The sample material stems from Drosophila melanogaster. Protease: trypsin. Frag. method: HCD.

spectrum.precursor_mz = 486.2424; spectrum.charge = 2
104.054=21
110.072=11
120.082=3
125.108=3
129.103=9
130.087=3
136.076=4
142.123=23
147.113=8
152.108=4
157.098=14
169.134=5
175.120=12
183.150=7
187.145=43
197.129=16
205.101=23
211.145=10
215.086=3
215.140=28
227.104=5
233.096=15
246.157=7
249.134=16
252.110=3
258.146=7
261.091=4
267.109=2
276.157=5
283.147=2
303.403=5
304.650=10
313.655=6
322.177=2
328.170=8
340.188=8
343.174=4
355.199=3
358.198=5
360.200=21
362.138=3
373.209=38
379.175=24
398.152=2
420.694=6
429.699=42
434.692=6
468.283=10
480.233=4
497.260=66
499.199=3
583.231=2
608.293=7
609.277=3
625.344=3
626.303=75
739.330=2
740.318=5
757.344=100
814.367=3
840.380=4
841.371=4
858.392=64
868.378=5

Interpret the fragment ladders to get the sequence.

Converting the precursor at m/z 486.2424 (2+) to neutral mass gives 970.470 Da.

Reading the y ions from the C-terminus, with water plus a proton (19.018) as the start:
y1 175.120: +156.102 = R
y2 246.157: +71.037 = A
y3 360.200: +114.043 = N
y4 497.260: +137.060 = H
y5 626.303: +129.043 = E
y6 757.344: +131.041 = M
y7 858.392: +101.048 = T
Between the last y ion and the whole peptide (MH+): 113.09 = L/I

The peptide that matches is ITMEHNAR, with a calculated mass of 970.465 Da. The masses do not tell L from I, so that choice is not read from the ladders.

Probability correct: 99%
Assigned peaks: {"757.344": "y6", "626.303": "y5", "497.260": "y4", "858.392": "y7", "187.145": "a2", "429.699": "y7++", "215.140": "b2", "379.175": "y6++", "205.101": "internal TM-CO", "104.054": "imm M", "360.200": "y3", "249.134": "y4++", "197.129": "b2-H2O", "233.096": "internal TM", "175.120": "y1", "110.072": "imm H", "304.650": "y5-H2O++", "328.170": "b3-H2O", "246.157": "y2", "608.293": "y5-H2O", "313.655": "y5++", "420.694": "y7-H2O++", "740.318": "y6-NH3", "480.233": "y4-NH3", "841.371": "y7-NH3", "261.091": "internal ME", "840.380": "y7-H2O", "343.174": "y3-NH3", "215.086": "internal TM-H2O", "252.110": "internal HN", "609.277": "y5-NH3", "362.138": "internal TME", "499.199": "internal TMEH", "398.152": "internal MEH", "739.330": "y6-H2O", "267.109": "internal EH"}